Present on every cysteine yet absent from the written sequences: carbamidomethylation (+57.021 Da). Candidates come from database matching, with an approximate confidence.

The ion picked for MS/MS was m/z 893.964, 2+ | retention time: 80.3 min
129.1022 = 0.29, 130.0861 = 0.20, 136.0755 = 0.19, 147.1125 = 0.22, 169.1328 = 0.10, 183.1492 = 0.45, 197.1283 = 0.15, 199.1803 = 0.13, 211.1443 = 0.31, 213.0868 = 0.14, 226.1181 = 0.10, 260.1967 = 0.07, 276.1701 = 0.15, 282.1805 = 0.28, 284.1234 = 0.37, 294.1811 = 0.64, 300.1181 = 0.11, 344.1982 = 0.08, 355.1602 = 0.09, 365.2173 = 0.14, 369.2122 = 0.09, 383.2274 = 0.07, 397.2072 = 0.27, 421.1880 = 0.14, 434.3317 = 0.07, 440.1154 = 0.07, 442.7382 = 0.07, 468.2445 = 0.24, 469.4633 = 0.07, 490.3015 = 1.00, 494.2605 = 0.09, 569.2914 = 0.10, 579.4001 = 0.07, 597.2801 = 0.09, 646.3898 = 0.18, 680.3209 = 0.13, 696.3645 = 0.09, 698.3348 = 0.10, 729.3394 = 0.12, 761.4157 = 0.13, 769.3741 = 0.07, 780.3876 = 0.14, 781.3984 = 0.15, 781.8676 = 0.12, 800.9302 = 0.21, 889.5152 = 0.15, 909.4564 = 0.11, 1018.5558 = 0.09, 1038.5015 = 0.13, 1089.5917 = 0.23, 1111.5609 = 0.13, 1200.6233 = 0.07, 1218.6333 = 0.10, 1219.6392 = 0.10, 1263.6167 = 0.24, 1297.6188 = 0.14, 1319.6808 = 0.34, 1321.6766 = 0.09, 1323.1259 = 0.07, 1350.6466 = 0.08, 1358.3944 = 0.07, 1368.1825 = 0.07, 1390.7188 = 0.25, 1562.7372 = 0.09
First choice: ADPLATEAEKDGVPVFK
How sure: almost certain, 99%
Formula: C80H127N19O27
Calculated mass: 1785.9149 Da
Explained intensity: 70%
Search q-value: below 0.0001
Protein match: formyltetrahydrofolate dehydrogenase (aldh1l1, A0A8C4HCS5)
Protein's organism: Dicentrarchus labrax
Observed mass: 1785.913 Da
Ions assigned: y(1)-H2O (129.10), y(1)-NH3 (130.09), y(1) (147.11), int(VP-CO) (169.13), int(PL-CO) (183.15), int(VP) (197.13), int(PL) (211.14), int(DP) (213.09), y(2)-H2O (276.17), int(PLA) (282.18), b(3) (284.12), y(2) (294.18), int(PVF) (344.20), a(4) (369.21), int(PLAT) (383.23), b(4) (397.21), b(5) (468.24), y(4) (490.30), b(6) (569.29), y(6) (646.39), b(7)-H2O (680.32), b(7) (698.33), y(7) (761.42), b(8) (769.37), y(15)^2 (800.93), y(8) (889.52), y(9) (1018.56), y(10) (1089.59), y(11)-H2O (1200.62), y(11) (1218.63), y(11)+i (1219.64), b(13) (1297.62), y(12) (1319.68), y(13) (1390.72)

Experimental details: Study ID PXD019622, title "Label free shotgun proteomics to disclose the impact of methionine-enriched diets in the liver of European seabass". Derived from Dicentrarchus labrax. Experimental condition: material: liver; time: 85 days of feeding. Enzymatic digestion was performed using trypsin. MS instrument: Q Exactive.